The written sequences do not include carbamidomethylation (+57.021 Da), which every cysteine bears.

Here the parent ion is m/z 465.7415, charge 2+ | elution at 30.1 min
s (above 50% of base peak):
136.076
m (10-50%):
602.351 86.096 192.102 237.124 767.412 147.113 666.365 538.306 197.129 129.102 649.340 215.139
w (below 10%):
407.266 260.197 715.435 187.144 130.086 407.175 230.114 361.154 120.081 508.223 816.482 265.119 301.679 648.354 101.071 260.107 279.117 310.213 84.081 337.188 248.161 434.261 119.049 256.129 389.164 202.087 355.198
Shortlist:
  YTQMFIK (99%)
Monoisotopic mass: 929.4681 Da
Peak identities:
147.113	y1
260.197	y2
407.266	y3
538.306	y4
666.365	y5
767.412	y6
265.119	b2
129.102	y1-H2O
130.086	y1-NH3
649.340	y5-NH3
237.124	a2
230.114	int TQ
260.107	int QM
279.117	int MF
361.154	int TQM
407.175	int QMF
508.223	int TQMF
84.081	immonium K-NH3
86.096	immonium L/I
101.071	immonium Q
120.081	immonium F
136.076	immonium Y
Probable co-eluting peptide: ITIPASVTK/2 at m/z 465.29, with b2 215.139, y2 248.161, y4 434.261, y6 602.351, y7 715.435, y8 816.482

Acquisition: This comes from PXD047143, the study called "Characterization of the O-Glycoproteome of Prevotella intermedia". The sample originates from Prevotella intermedia ATCC 25611 = DSM 20706. Recorded for this sample: strain: ATCC 25611. The peptides result from digestion with trypsin. These spectra were measured on Orbitrap Fusion Lumos.